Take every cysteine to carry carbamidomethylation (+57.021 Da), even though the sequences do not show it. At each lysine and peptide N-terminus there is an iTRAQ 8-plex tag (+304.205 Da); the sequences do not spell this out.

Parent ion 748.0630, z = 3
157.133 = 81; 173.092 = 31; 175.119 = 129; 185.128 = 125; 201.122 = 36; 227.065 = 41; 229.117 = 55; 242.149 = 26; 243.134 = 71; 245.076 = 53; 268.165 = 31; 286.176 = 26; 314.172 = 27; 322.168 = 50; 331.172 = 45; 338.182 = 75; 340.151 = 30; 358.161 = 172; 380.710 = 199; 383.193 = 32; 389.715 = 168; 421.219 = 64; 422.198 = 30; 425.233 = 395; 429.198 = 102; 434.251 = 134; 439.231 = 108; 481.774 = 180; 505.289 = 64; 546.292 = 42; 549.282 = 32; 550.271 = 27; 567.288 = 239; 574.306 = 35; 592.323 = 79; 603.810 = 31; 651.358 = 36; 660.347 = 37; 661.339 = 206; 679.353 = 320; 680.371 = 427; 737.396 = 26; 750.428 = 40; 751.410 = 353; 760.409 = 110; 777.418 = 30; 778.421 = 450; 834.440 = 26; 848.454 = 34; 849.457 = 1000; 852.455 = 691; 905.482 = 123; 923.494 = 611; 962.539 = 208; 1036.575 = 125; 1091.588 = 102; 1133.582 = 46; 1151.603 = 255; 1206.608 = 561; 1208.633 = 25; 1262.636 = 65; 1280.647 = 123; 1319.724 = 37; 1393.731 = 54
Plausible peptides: {"EASSVALEDLATALQTYR": "confident, 99%"}
Mods: only the fixed ones
Calculated monoisotopic mass: 2241.1795 Da
Explained intensity: 85%
From protein: Uncharacterized protein (PTTT1_LOCUS29836, A0A8J9SYU9)
Protein positions: 205-222
Peak annotations: b6 = 849.457, y7 = 852.455, y8 = 923.494, b9 = 1206.608, b5 = 778.421, y5 = 680.371, y6 = 751.410, b4 = 679.353, y10 = 1151.603, y4 = 567.288, b7 = 962.539, b4-18 = 661.339, int(LED) = 358.161, b1 = 434.251, y1 = 175.119, y9 = 1036.575, int(AL) = 185.128, y11 = 1280.647, y8-18 = 905.482, b5-18 = 760.409, y3 = 439.231, b8 = 1091.588, int(ALED) = 429.198, int(AL-28) = 157.133, b3 = 592.323, y2 = 338.182, int(LE) = 243.134, y11-18 = 1262.636, b2 = 505.289, y3-18 = 421.219, int(DL) = 229.117, y12 = 1393.731, int(ED) = 245.076, y10-18 = 1133.582, int(ED-18) = 227.065, a5 = 750.428, a4 = 651.358, int(DL-28) = 201.122, b3-18 = 574.306, y4-18 = 549.282, int(AT) = 173.092, int(LAT-18) = 268.165, int(LED-18) = 340.151, y3-17 = 422.198, int(ALE) = 314.172, int(LAT) = 286.176, y7-18 = 834.440, int(LQ) = 242.149

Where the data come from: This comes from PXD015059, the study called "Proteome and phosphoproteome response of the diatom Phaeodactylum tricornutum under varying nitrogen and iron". organism=Phaeodactylum tricornutum. Sample conditions: material: cells. The protein sample was treated with trypsin for digestion. MS used: LTQ Orbitrap Velos.